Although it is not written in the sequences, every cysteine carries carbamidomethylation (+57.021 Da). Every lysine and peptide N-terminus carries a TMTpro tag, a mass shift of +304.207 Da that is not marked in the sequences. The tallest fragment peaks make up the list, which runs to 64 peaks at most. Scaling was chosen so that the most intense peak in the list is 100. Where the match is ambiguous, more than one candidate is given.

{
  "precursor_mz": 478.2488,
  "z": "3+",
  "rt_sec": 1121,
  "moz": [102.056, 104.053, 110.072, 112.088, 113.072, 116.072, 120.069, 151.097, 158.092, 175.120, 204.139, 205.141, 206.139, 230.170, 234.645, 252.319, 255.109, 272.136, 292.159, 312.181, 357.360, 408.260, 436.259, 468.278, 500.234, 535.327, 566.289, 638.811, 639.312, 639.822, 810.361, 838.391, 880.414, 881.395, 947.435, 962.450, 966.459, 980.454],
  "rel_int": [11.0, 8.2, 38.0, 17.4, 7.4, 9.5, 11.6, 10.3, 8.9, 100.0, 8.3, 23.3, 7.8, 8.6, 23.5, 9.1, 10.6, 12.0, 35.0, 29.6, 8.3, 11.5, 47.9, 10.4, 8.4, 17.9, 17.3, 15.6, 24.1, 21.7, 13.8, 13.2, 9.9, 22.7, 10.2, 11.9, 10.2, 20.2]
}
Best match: MVAEDDRHR - secure, 99%
Elemental formula: C52[13C]7H98N18[15N]2O19S; Calculated mass: 1431.7213 Da; Mass error: +2.3 ppm; Explained intensity: 66%; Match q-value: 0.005; Organism: Mus musculus
Ions assigned: 102.056 [immonium E], 104.053 [immonium M], 110.072 [immonium H], 112.088 [immonium R-NH3], 158.092 [y1-NH3+], 175.120 [y1+], 234.645 [y3++], 272.136 [int DR], 292.159 [y4++], 312.181 [y2+], 408.260 [a1+], 436.259 [b1+], 468.278 [y3+], 535.327 [b2+], 566.289 [y4-NH3+], 810.361 [y6-NH3+], 880.414 [y7-H2O+], 881.395 [y7-NH3+], 980.454 [y8-NH3+]

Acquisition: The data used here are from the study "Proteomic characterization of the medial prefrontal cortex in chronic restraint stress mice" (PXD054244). organism=Mus musculus. Sample conditions: material: medial prefrontal cortex. The protease here was trypsin. Measurements were performed with Orbitrap Fusion Lumos as the instrument.